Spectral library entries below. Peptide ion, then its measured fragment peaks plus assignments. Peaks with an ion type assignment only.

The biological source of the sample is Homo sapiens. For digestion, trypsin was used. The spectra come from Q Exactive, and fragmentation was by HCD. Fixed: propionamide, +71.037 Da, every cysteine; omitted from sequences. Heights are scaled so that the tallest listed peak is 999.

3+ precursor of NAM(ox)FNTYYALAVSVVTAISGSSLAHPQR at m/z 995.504
269.125	201	b3-CH4SO
333.123	650	b3
400.230	665	y3
537.292	255	y4
608.329	171	y5
895.478	160	y8
952.501	503	y9
973.551	121	y20-H2O++
1039.531	999	y10
1152.616	535	y11
1223.652	387	y12
1324.703	726	y13
1423.770	670	y14
1522.840	186	y15
1609.872	580	y16
1708.929	247	y17
1779.975	190	y18
Confidence: confident

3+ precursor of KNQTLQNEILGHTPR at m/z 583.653
175.119	291	y1
272.172	298	y2
340.695	170	y6++
373.220	164	y3
510.280	171	y4
567.301	941	y5
585.339	226	b5
680.384	999	y6
713.399	160	b6
793.475	288	y7
827.438	150	b7
939.459	116	b8-NH3
956.479	266	b8
1036.556	200	y9
Confidence: confident